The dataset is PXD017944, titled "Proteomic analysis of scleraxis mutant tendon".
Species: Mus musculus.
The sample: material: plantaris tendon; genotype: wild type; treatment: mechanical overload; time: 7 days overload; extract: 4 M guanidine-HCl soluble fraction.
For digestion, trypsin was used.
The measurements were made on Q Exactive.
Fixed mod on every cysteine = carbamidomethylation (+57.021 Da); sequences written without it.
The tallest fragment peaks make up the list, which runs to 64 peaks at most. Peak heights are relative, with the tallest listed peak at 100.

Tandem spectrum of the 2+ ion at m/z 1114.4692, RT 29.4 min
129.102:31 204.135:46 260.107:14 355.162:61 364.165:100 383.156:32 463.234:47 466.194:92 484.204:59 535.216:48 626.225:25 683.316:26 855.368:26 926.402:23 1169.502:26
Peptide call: [-17.0265]-QGDVTCVCGVGWAGDGYVCGK (90%)
Mods: cyclisation to pyroglutamate on the N-terminus | Error: +4.7 ppm | Backbone bonds with an ion: 9 of 20 | Taxon: Mus musculus | Measured neutral mass: 2226.924 Da
Ion assignments: {"y2": 204.135, "y3": 364.165, "y4": 463.234, "y6": 683.316, "y8": 855.368, "y9": 926.402, "y11": 1169.502, "b4": 383.156, "b5": 484.204, "y1-H2O": 129.102, "b5-H2O": 466.194, "b6-H2O": 626.225, "a4": 355.162, "internal-CV": 260.107}